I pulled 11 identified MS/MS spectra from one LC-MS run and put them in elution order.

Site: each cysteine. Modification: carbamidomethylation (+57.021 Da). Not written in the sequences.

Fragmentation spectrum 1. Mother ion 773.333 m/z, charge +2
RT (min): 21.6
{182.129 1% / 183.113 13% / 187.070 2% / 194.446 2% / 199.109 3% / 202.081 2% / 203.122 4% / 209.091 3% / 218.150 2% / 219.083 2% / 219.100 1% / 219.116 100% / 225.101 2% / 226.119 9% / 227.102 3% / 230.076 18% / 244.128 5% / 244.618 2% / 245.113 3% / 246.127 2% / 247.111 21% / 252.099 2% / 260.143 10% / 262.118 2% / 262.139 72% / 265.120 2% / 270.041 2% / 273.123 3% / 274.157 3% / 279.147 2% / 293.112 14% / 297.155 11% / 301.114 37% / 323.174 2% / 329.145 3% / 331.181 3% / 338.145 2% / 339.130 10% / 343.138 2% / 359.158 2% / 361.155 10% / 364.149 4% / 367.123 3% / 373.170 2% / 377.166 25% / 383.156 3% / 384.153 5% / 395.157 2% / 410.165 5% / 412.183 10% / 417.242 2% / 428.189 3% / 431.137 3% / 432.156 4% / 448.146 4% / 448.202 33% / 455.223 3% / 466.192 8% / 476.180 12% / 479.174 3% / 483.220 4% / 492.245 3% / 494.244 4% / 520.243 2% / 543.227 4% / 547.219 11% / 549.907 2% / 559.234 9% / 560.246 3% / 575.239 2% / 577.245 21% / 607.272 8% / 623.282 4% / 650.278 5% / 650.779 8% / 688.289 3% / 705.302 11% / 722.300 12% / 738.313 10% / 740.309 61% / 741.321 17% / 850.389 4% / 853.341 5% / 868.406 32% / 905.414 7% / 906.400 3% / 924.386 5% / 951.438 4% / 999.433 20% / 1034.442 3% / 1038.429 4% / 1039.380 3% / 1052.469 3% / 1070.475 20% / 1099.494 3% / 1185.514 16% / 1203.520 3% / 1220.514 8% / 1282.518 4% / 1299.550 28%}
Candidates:
1) M[Oxidation]VNDAMKYEADDK 99%
Calculated mass: 1544.6487 Da | Cleavages seen: 10 of 12 | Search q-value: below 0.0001
Identified fragments: a(2) 219.116, y(2) 262.139, y(6) 740.309, NDA internal 301.114, y(4) 448.202, y(7) 868.406, y(11) 1299.550, y(3) 377.166, b(2) 247.111, y(5) 577.245, y(9) 1070.475, ND internal 230.076, y(10) 1185.514, YE internal 293.112, b(2)-CH4SO 183.113, b(4) 476.180, y(6)-H2O 722.300, b(5) 547.219, b(3)-CH4SO 297.155, b(3) 361.155, MK internal 260.143, b(4)-CH4SO 412.183, y(5)-H2O 559.234, b(8)-CH4SO 905.414, y(2)-H2O 244.128, y(11)++ 650.278, NDAM internal 432.156, YEA internal 364.149, b(5)-CH4SO 483.220, AMKY internal 494.244, y(7)-H2O 850.389, y(11)-NH3 1282.518, YEAD internal 479.174, y(9)-H2O 1052.469, EADD internal 431.137, VND internal 329.145, KYEA internal 492.245, y(2)-NH3 245.113, AMK internal 331.181, YE-CO internal 265.120, DA internal 187.070, y(3)-H2O 359.158, ND-CO internal 202.081

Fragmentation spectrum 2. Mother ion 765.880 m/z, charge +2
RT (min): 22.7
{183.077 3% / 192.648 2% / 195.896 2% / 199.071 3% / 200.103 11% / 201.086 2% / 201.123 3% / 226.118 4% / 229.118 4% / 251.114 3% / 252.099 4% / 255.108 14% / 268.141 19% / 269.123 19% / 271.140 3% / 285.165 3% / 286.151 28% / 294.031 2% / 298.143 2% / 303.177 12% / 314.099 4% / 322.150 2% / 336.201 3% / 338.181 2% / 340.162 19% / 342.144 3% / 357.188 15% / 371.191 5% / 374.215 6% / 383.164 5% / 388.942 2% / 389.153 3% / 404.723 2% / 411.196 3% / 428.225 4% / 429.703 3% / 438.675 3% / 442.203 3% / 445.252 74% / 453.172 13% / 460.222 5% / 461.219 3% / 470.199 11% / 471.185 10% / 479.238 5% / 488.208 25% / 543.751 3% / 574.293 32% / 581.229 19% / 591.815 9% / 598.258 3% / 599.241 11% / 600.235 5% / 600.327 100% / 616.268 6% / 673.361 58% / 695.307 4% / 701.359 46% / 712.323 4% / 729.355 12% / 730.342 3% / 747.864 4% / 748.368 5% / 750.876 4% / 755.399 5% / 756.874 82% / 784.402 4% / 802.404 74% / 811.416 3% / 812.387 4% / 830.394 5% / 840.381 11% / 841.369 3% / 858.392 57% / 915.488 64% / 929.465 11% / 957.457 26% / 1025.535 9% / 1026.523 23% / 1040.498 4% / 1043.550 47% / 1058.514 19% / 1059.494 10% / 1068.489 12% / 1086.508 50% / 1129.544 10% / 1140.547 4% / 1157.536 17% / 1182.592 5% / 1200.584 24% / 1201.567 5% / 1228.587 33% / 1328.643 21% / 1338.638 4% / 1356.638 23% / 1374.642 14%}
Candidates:
1) ESDRQLEVEAAQR 99%
Calculated mass: 1529.7434 Da | Cleavages seen: 11 of 12 | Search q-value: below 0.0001 | Taxon: Leishmania mexicana
Identified fragments: y(10)++ 600.327, parent-H2O++ 756.874, y(7) 802.404, y(4) 445.252, y(8) 915.488, y(6) 673.361, b(7) 858.392, b(9) 1086.508, y(9) 1043.550, y(12)++ 701.359, b(11) 1228.587, y(5) 574.293, y(2)-NH3 286.151, b(8) 957.457, b(4) 488.208, a(11) 1200.584, b(12) 1356.638, y(9)-NH3 1026.523, a(12) 1328.643, a(9) 1058.514, b(10) 1157.536, y(3)-NH3 357.188, y(2) 303.177, b(6) 729.355, b(9)-H2O 1068.489, b(7)-H2O 840.381, b(5)-NH3 599.241, b(4)-H2O 470.199, AQ internal 200.103, a(8) 929.465, a(10) 1129.544, b(4)-NH3 471.185, y(9)-H2O 1025.535, y(10)-NH3++ 591.815, y(3) 374.215, b(5) 616.268, b(8)++ 479.238, a(7) 830.394, QLE internal 371.191, b(6)-NH3 712.323, b(12)-H2O 1338.638, b(3)-H2O 314.099, y(4)-NH3 428.225, EV internal 229.118, y(7)-H2O 784.402, b(7)-NH3 841.369, b(9)++ 543.751, b(2)-H2O 199.071, y(2)-H2O 285.165, b(5)-H2O 598.258, b(7)++ 429.703, EV-CO internal 201.123, AAQ internal 271.140, EA-H2O internal 183.077, EA internal 201.086

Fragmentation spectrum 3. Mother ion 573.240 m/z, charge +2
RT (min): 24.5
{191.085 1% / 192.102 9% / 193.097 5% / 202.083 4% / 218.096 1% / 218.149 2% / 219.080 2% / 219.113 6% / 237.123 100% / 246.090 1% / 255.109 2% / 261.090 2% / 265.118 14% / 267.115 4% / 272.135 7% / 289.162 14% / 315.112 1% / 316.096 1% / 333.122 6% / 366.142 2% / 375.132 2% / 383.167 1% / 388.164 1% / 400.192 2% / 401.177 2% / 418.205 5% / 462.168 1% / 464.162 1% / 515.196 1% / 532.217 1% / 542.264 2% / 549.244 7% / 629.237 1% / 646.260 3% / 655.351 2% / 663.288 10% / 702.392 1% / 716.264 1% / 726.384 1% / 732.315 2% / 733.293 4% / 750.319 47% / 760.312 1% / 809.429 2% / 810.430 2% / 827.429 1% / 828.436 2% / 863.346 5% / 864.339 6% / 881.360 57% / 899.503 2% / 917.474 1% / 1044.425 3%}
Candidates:
1) TYMSNMENR 99%
Calculated mass: 1144.4641 Da | Cleavages seen: 7 of 8 | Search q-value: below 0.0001 | Taxon: Leishmania mexicana
Identified fragments: a(2) 237.123, y(7) 881.360, y(6) 750.319, b(2) 265.118, y(2) 289.162, y(5) 663.288, y(2)-NH3 272.135, y(4) 549.244, MSN internal 333.122, y(7)-NH3 864.339, y(7)-H2O 863.346, y(3) 418.205, y(6)-NH3 733.293, SN internal 202.083, y(5)-NH3 646.260, y(8) 1044.425, NME internal 375.132, y(3)-H2O 400.192, y(6)-H2O 732.315, y(3)-NH3 401.177, MS internal 219.080, ME internal 261.090, y(4)-NH3 532.217, MSN-H2O internal 315.112, MS-CO internal 191.085, SNME internal 462.168, NM internal 246.090, MSNM internal 464.162, NM-CO internal 218.096

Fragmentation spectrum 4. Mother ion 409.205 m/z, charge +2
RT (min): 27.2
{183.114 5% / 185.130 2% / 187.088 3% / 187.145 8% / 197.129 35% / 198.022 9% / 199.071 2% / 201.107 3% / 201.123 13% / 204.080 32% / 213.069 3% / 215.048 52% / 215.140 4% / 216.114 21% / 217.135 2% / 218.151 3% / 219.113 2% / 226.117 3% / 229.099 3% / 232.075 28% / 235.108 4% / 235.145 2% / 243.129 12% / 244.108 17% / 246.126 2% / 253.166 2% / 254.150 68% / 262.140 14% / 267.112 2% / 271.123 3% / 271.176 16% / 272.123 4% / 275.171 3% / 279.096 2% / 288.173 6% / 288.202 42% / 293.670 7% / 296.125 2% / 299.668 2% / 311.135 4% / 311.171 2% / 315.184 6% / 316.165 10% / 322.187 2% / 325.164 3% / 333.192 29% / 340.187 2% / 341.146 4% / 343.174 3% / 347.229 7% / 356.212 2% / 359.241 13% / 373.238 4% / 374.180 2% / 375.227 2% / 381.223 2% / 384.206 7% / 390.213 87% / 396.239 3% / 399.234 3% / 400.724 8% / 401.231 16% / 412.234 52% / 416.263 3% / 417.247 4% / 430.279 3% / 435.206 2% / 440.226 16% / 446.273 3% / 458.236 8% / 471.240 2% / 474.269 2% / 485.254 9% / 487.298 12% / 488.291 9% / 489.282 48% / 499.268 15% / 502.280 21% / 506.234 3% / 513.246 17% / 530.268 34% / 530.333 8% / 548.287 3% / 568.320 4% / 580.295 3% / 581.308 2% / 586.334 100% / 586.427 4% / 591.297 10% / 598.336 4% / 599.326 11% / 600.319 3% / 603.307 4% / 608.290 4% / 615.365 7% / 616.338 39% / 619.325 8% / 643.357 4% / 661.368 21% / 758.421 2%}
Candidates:
1) ACPVGWK 90%
Calculated mass: 816.3952 Da | Cleavages seen: 4 of 6 | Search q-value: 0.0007 | Taxon: Leishmania mexicana
Identified fragments: y(5) 586.334, y(3) 390.213, PVG internal 254.150, y(4) 489.282, a(2) 204.080, y(2) 333.192, b(2) 232.075, PVGW internal 440.226, y(2)-NH3 316.165, y(5)++ 293.670, y(2)-H2O 315.184, VGW internal 343.174

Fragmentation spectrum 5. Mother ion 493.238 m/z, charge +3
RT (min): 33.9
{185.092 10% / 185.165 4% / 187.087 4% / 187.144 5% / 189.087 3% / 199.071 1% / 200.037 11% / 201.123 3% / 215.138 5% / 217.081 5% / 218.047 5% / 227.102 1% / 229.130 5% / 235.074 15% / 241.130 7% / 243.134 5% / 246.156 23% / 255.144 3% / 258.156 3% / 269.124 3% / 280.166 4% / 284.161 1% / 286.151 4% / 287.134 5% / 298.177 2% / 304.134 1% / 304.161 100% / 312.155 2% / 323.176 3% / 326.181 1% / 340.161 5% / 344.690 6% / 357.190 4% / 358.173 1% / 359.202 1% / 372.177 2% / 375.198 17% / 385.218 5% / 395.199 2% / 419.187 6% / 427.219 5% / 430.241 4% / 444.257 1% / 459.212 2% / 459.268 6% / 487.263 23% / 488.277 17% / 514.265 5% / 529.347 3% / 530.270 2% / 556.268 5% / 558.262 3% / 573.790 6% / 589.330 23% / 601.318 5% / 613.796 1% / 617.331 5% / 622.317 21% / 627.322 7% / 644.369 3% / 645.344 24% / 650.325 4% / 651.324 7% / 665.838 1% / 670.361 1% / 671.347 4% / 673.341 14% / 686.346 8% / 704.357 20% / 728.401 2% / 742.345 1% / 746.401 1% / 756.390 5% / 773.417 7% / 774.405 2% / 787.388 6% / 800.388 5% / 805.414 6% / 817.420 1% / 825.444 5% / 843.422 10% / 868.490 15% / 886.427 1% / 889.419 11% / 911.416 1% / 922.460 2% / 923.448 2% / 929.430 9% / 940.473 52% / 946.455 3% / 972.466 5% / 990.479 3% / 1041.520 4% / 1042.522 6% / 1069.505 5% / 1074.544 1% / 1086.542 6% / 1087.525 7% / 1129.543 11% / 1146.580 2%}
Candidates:
1) SM[Oxidation]PSLEELRDER 99%
Calculated mass: 1476.6879 Da | Cleavages seen: 7 of 11 | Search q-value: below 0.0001 | Taxon: Leishmania mexicana
Identified fragments: y(2) 304.161, y(10)++ 622.317, b(2) 235.074, y(9)-NH3 1129.543, y(7)-NH3 929.430, y(9)++ 573.790, y(8)-NH3 1042.522, y(5)++ 344.690, y(3) 419.187, y(2)-NH3 287.134, ELRD internal 514.265, y(6)-NH3 800.388, LRD internal 385.218, PSLE internal 427.219, y(2)-H2O 286.151, y(5)-NH3 671.347, PSL-H2O internal 280.166, y(4)-NH3 558.262, y(7) 946.455, LEE internal 372.177, y(9) 1146.580, PSL internal 298.177, y(6) 817.420, y(5)-H2O 670.361, y(10)-NH3++ 613.796, a(3) 304.134

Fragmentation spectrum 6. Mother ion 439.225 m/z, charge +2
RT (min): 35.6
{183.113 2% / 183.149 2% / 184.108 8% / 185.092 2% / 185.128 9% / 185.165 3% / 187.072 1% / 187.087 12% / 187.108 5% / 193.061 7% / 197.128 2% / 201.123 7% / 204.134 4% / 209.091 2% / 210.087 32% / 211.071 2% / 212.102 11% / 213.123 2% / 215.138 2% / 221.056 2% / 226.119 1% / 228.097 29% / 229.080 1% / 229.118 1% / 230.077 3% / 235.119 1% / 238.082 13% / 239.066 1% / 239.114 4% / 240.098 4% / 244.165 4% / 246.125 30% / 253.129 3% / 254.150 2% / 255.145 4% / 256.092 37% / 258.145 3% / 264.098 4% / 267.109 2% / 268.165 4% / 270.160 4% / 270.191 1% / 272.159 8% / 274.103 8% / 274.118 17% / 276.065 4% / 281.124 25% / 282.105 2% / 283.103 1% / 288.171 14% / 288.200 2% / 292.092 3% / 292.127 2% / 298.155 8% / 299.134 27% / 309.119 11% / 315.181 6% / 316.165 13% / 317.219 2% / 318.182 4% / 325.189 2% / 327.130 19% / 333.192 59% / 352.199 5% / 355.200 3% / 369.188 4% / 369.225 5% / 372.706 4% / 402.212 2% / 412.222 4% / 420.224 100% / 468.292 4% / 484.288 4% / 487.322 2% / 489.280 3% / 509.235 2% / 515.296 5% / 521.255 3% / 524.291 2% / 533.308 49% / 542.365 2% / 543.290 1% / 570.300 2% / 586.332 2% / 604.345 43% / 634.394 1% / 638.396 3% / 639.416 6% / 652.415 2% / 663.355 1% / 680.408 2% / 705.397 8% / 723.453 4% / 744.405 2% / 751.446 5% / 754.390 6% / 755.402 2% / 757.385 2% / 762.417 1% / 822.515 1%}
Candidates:
1) DGTAISWK 99%
Calculated mass: 876.4341 Da | Cleavages seen: 6 of 7 | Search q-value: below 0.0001
Identified fragments: y(3) 420.224, y(2) 333.192, y(4) 533.308, y(5) 604.345, b(3)-H2O 256.092, SW-CO internal 246.125, b(4)-H2O 327.130, SW internal 274.118, y(2)-NH3 316.165, AI internal 185.128, y(6) 705.397, AIS internal 272.159, b(3) 274.103, IS internal 201.123, y(2)-H2O 315.181, y(4)-H2O 515.296, y(7)-H2O++ 372.706, y(5)-H2O 586.332, y(3)-H2O 402.212, AIS-H2O internal 254.150, y(7)-H2O 744.405, IS-H2O internal 183.113, y(7) 762.417

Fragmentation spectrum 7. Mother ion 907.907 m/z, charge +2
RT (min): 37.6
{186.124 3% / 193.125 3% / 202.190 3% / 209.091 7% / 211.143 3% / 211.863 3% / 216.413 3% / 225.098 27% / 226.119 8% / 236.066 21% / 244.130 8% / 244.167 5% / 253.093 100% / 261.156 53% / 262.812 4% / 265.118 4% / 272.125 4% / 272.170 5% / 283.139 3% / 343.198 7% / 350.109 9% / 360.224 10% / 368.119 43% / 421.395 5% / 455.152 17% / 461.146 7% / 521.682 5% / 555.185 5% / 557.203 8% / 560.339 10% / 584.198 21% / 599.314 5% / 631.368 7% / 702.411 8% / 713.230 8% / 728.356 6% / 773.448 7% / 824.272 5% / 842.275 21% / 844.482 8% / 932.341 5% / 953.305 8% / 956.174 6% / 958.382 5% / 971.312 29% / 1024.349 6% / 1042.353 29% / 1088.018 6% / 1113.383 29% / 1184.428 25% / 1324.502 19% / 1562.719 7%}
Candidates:
1) DHDSEEEEAAAASLVNK 99%
Calculated mass: 1813.7966 Da | Cleavages seen: 13 of 16 | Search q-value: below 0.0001 | Taxon: Leishmania mexicana
Identified fragments: b(2) 253.093, y(2) 261.156, b(3) 368.119, b(8) 971.312, b(9) 1042.353, b(10) 1113.383, a(2) 225.098, b(11) 1184.428, b(5) 584.198, b(7) 842.275, b(13)-H2O 1324.502, b(4) 455.152, y(3) 360.224, y(5) 560.339, b(3)-H2O 350.109, y(9) 844.482, y(2)-NH3 244.130, b(6) 713.230, y(7) 702.411, b(8)-H2O 953.305, b(10)++ 557.203, y(6) 631.368, y(8) 773.448, y(15) 1562.719, y(3)-NH3 343.198, DSEE internal 461.146, b(9)-H2O 1024.349, b(9)++ 521.682, b(7)-H2O 824.272, EAA internal 272.125

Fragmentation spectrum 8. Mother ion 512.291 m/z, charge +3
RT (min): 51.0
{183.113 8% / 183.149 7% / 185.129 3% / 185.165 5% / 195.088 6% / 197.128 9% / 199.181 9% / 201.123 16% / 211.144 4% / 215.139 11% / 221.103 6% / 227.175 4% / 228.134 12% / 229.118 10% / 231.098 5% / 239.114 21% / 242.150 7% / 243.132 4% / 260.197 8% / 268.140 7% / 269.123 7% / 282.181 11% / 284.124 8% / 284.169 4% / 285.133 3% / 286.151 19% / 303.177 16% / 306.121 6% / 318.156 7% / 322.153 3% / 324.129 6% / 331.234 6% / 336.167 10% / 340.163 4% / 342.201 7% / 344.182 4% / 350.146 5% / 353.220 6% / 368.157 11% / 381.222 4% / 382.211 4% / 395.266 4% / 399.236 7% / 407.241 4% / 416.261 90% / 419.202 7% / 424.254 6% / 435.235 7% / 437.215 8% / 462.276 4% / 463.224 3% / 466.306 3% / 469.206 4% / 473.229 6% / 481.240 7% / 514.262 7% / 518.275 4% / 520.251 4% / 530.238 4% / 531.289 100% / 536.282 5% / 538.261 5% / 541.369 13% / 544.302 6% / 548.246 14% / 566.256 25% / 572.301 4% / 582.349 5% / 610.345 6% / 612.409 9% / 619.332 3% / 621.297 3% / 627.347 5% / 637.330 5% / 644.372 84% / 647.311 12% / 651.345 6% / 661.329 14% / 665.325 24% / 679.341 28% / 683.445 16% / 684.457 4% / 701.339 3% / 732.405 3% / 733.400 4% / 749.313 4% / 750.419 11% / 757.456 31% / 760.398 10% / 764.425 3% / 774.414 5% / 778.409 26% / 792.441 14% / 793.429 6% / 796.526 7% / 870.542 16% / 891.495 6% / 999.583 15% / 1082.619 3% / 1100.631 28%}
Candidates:
1) VPTHTELLLDLQR 99%
Calculated mass: 1533.8515 Da | Cleavages seen: 9 of 12 | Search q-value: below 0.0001 | Taxon: Leishmania mexicana
Identified fragments: y(4) 531.289, y(3) 416.261, y(5) 644.372, y(6) 757.456, PTHTEL internal 679.341, y(9) 1100.631, b(7) 778.409, PTHTE internal 566.256, b(6) 665.325, TH internal 239.114, y(2)-NH3 286.151, y(2) 303.177, LD-CO internal 201.123, y(7) 870.542, y(8) 999.583, b(6)-H2O 647.311, EL-CO internal 215.139, a(7) 750.419, HTE internal 368.157, LD internal 229.118, b(7)-H2O 760.398, PTH internal 336.167, LL-CO internal 199.181, b(2) 197.128, PTHT internal 437.215, LQ internal 242.150, LLD internal 342.201, PTH-H2O internal 318.156, HTEL internal 481.240, y(4)-NH3 514.262, y(3)-NH3 399.236, b(4) 435.235, b(8) 891.495, TH-H2O internal 221.103, y(10)-H2O++ 610.345, a(6) 637.330, TE internal 231.098, b(5) 536.282, y(5)-NH3 627.347, HTE-H2O internal 350.146, THT internal 340.163, a(4) 407.241, TEL internal 344.182, EL internal 243.132, b(5)-H2O 518.275, LL internal 227.175, THTE internal 469.206, y(9)-H2O 1082.619, THT-H2O internal 322.153

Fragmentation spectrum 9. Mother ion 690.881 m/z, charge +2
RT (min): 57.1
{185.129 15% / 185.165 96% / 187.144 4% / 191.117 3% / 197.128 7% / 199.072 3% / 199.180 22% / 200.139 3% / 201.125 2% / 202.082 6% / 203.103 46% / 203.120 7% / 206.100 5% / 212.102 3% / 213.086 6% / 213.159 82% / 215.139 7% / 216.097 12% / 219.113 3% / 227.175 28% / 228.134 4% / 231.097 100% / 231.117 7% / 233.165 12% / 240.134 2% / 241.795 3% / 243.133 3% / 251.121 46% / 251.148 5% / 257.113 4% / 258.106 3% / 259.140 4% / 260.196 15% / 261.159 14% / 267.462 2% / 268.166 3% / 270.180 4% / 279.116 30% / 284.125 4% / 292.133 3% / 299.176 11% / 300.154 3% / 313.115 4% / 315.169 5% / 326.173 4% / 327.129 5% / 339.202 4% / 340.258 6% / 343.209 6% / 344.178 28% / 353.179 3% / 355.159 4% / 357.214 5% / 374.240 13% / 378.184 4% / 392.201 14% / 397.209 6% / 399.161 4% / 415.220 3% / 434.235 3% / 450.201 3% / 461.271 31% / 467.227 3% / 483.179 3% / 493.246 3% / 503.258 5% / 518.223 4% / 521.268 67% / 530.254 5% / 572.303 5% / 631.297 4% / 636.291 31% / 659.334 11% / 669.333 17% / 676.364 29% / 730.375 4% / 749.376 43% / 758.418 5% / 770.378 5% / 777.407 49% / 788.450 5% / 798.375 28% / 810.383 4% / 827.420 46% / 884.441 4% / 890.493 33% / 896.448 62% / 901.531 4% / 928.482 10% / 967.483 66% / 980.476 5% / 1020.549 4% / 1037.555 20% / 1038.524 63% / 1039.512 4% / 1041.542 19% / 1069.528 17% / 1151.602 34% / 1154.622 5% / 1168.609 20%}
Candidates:
1) LVMFLTSQSNIK 99%
Calculated mass: 1379.7483 Da | Cleavages seen: 8 of 11 | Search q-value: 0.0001 | Taxon: Leishmania mexicana
Identified fragments: a(2) 185.165, b(2) 213.159, y(7) 777.407, y(8) 890.493, y(4) 461.271, y(6) 676.364, y(9) 1037.555, y(10) 1168.609, y(2) 260.196, MFL internal 392.201, y(3) 374.240, y(6)-NH3 659.334, y(5)-NH3 572.303, SNI internal 315.169, y(3)-NH3 357.214, VMF internal 378.184, MFLT internal 493.246

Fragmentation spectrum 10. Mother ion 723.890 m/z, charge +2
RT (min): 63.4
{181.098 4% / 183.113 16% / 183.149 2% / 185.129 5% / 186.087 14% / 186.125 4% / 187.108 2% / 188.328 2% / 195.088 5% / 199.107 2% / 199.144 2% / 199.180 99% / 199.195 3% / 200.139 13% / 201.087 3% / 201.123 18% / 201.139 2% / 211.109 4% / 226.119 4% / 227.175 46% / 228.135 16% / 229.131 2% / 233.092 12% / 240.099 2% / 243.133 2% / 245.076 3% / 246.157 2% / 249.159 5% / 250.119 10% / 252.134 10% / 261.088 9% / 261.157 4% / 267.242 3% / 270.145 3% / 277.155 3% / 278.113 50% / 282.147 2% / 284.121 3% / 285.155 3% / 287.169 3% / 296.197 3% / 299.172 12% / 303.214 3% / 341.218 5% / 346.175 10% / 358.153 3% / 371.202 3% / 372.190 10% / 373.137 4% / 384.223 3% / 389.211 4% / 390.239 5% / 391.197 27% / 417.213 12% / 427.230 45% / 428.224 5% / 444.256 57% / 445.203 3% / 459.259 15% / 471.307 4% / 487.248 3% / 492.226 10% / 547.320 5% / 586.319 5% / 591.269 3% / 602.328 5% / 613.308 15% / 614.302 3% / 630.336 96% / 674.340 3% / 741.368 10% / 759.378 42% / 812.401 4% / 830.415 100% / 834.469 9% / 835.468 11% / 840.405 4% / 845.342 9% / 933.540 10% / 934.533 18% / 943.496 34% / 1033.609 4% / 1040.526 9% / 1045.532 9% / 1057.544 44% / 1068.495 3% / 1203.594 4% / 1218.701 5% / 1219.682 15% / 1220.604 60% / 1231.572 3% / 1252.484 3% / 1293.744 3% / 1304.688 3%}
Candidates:
1) LIYNLAEWPTAR 99%
Calculated mass: 1445.7667 Da | Cleavages seen: 8 of 11 | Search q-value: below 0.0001 | Taxon: Leishmania mexicana
Identified fragments: y(7) 830.415, a(2) 199.180, y(5) 630.336, y(10) 1220.604, y(4) 444.256, YN internal 278.113, b(2) 227.175, y(4)-NH3 427.230, y(9) 1057.544, y(6) 759.378, y(8) 943.496, IYN internal 391.197, NL internal 228.135, y(5)-NH3 613.308, NL-CO internal 200.139, NLA internal 299.172, YN-CO internal 250.119, PTA-H2O internal 252.134, y(6)-H2O 741.368, LA internal 185.129, IY-CO internal 249.159, b(3) 390.239, PT-H2O internal 181.098, y(7)-H2O 812.401, AE internal 201.087, PTA internal 270.145, IY internal 277.155, y(2) 246.157, PT internal 199.107, y(2)-NH3 229.131

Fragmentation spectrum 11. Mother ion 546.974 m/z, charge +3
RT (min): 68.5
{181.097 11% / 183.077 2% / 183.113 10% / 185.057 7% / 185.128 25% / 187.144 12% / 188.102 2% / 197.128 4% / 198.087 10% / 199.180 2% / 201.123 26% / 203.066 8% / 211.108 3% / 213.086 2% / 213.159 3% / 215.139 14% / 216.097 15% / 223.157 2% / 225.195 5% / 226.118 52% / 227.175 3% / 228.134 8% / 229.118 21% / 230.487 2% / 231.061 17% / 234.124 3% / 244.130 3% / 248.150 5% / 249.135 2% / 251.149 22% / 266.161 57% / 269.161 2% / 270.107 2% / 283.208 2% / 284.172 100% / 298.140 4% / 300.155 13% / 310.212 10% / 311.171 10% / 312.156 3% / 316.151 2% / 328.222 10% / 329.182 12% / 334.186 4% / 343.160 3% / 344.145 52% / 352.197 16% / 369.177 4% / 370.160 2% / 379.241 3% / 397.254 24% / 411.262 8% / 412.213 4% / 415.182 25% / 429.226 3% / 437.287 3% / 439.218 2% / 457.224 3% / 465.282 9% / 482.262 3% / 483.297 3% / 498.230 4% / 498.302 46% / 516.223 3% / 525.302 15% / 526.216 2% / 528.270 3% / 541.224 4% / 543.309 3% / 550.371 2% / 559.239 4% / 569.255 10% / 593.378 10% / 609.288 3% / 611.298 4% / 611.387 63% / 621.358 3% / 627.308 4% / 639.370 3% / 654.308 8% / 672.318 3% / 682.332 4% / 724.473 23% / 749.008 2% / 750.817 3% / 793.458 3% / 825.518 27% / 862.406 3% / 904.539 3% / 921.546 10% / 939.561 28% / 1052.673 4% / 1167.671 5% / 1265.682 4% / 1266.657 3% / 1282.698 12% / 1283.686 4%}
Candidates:
1) ATALDDLNTLLTIHK 99%
Calculated mass: 1637.8988 Da | Cleavages seen: 10 of 14 | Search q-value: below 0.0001 | Taxon: Leishmania mexicana
Identified fragments: y(2) 284.172, y(5) 611.387, y(2)-H2O 266.161, b(3)-H2O 226.118, LDD internal 344.145, y(4) 498.302, y(8) 939.561, y(7) 825.518, LD-CO internal 201.123, AL internal 185.128, ALDD internal 415.182, y(3) 397.254, y(6) 724.473, IH internal 251.149, LD internal 229.118, DD internal 231.061, TIH internal 352.197, NT internal 216.097, TL internal 215.139, ALD internal 300.155, LNT internal 329.182, y(11) 1282.698, TL-CO internal 187.144, y(8)-H2O 921.546, NT-H2O internal 198.087, y(5)-H2O 593.378, LNT-H2O internal 311.171, TLL-H2O internal 310.212, b(6)-H2O 569.255, TLL internal 328.222, LTIH internal 465.282, DD-CO internal 203.066, LN internal 228.134, y(10) 1167.671, y(11)-NH3 1265.682, TL-H2O internal 197.128, TIH-H2O internal 334.186, DLN internal 343.160, b(3) 244.130, LL internal 227.175, NT-CO internal 188.102, IH-CO internal 223.157, LL-CO internal 199.180

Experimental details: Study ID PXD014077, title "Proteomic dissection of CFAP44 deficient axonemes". The origin of the sample is Leishmania mexicana MHOM/GT/2001/U1103. The study asks how loss of the axonemal protein CFAP44 changes the protein composition of the Leishmania mexicana flagellar axoneme. Flagellar skeletons were purified from CFAP44 knockout promastigotes and the parental Cas9 T7 line and compared by label-free quantitative proteomics. The sample: strain: MHOM/GT/2001/U1103 Cas9 T7; material: flagellar skeletons (axonemes) of promastigotes; genotype: parental (Cas9 T7); extract: detergent- and salt-insoluble flagellar skeleton fraction. Digestion of the proteins employed trypsin. Mass spectrometer: Q Exactive. Fragmentation method: HCD.